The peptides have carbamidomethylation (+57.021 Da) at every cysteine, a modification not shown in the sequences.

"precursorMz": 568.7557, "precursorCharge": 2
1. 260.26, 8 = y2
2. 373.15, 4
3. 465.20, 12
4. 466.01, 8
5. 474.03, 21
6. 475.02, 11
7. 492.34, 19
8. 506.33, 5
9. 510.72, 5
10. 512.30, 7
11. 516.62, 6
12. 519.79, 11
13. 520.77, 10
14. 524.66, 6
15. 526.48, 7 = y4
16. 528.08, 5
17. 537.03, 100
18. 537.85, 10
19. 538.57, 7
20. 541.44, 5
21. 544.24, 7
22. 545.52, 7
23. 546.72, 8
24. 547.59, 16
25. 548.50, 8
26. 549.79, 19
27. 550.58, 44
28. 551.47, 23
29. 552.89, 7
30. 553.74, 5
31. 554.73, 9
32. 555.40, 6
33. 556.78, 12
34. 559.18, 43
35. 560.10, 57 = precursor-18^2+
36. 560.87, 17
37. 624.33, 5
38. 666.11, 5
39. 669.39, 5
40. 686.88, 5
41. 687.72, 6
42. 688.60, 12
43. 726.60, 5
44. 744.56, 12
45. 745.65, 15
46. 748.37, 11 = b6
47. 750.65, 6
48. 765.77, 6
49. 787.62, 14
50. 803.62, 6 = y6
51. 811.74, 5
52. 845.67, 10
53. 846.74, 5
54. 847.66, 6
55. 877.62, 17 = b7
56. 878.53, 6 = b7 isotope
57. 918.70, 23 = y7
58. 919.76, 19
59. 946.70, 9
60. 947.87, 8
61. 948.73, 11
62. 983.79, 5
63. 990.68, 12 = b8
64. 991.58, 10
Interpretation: AM(ox)DYNHEIK, probability 55%
Measured neutral mass: 1135.497 Da

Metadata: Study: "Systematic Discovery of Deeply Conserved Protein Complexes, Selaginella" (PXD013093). The biological material was derived from Selaginella moellendorffii. The sample: run type: fraction series; material: green tissue; extract: native protein extract, size exclusion chromatography; fraction: SEC fraction 30. The peptides come from proteins digested with trypsin. MS/MS acquired on Orbitrap Fusion Lumos. Expect fragment mass errors of up to 0.5 m/z.